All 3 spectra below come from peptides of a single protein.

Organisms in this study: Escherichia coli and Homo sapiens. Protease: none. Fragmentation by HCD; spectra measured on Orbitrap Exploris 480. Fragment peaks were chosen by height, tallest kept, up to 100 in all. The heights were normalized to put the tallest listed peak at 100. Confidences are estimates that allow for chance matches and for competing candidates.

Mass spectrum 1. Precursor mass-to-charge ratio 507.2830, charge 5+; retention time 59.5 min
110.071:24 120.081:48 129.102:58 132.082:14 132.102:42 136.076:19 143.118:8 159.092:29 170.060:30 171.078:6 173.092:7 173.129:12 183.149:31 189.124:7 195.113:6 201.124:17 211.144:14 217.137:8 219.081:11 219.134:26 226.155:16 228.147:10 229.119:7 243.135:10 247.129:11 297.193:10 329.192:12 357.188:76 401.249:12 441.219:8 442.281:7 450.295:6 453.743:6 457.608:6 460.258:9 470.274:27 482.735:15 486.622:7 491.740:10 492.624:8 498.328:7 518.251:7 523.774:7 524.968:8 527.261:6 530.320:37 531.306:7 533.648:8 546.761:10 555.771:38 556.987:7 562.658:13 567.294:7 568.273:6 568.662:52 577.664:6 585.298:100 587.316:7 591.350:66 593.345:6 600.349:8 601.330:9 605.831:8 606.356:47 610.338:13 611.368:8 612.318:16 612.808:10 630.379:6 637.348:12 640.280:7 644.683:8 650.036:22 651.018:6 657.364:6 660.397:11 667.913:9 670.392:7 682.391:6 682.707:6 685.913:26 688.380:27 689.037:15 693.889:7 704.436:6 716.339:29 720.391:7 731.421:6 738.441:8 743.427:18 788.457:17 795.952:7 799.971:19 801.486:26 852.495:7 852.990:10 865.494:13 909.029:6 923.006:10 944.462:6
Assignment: RAEIDMLDIRAHFKRLYGKSL
Estimated confidence: high, 99%
Peak labels: 110.07 = immonium H, 120.08 = immonium F, 132.10 = y1, 136.08 = immonium Y, 201.12 = y2-H2O, 219.13 = y2, 228.15 = b2, 229.12 = ID internal, 243.14 = EI internal, 329.19 = a3, 357.19 = b3, 442.28 = a4, 470.27 = b4, 492.62 = y12^3, 530.32 = y13^3, 567.29 = b5-H2O, 568.27 = b5-NH3, 568.66 = y14^3, 585.30 = b5, 606.36 = y15^3, 650.04 = y16^3, 688.38 = y17^3, 716.34 = b6, 738.44 = y12^2, 852.50 = y14^2, 852.99 = y14^2 13C, 909.03 = y15^2, 944.46 = b8

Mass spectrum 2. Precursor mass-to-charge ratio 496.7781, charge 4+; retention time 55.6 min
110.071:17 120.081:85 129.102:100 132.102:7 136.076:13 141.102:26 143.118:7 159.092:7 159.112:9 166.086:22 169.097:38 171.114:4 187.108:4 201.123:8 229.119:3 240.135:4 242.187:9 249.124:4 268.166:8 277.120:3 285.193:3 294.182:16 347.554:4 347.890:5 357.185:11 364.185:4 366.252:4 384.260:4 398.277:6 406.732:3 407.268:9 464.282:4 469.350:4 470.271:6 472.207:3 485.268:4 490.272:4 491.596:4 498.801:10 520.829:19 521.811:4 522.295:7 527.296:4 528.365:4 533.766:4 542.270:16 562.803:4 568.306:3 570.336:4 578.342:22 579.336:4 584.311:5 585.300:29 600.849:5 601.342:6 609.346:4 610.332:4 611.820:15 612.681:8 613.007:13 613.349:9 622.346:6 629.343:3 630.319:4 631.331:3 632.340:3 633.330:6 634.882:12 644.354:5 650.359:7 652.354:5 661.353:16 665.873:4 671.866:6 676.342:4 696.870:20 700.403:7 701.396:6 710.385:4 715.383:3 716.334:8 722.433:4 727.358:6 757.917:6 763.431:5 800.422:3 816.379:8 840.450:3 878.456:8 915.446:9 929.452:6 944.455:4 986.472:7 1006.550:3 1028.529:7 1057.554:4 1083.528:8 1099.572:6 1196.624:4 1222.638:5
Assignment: RAEIDMLDIRAHFKRL
Estimated confidence: high, 99%
Peak labels: 110.07 = immonium H, 120.08 = immonium F, 132.10 = y1, 347.55 = y8^3, 347.89 = y8^3 13C, 357.19 = b3, 464.28 = y7^2, 470.27 = b4, 520.83 = y8^2, 578.34 = y9^2, 585.30 = b5, 634.88 = y10^2, 700.40 = y11^2, 716.33 = b6, 757.92 = y12^2, 840.45 = b14-NH3^2, 944.46 = b8, 1196.62 = b10-NH3

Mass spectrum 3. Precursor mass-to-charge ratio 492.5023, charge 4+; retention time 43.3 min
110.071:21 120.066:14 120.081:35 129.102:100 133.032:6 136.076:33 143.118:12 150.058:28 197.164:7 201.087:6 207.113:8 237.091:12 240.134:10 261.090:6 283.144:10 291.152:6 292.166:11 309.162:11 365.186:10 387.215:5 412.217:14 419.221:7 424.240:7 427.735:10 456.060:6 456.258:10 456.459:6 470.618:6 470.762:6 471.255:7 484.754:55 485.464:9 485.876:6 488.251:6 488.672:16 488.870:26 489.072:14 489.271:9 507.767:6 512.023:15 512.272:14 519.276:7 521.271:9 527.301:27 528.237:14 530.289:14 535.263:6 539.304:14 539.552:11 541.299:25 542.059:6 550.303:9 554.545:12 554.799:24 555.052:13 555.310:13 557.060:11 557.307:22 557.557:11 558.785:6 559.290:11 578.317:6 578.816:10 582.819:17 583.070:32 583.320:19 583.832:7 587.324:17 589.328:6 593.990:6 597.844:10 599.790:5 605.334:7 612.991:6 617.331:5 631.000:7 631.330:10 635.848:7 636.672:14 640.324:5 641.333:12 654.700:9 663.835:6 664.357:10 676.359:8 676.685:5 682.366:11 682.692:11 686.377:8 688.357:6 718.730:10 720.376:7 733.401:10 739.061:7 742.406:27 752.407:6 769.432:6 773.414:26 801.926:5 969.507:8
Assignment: MRNKSAYFAEKLYKSM
Estimated confidence: high, 99%
Peak labels: 120.08 = immonium F, 136.08 = immonium Y, 150.06 = y1, 237.09 = y2, 309.16 = b5^2, 365.19 = y3, 488.25 = precursor-NH3^4, 512.27 = b4-H2O, 530.29 = b4, 535.26 = b9^2, 558.79 = y9^2, 599.79 = b10^2, 640.32 = y10^2, 641.33 = y5, 663.84 = b11^2, 688.36 = b6, 720.38 = b12^2, 752.41 = y6-NH3, 769.43 = y6, 969.51 = y8

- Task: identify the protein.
  Annexin A4 (ANXA4, P09525, Homo sapiens).

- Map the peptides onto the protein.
  MRNKSAYFAEKLYKSM (243-258), RAEIDMLDIRAHFKRL (275-290), RAEIDMLDIRAHFKRLYGKSL (275-295).

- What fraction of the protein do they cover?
  37 of 319 residues covered (12%).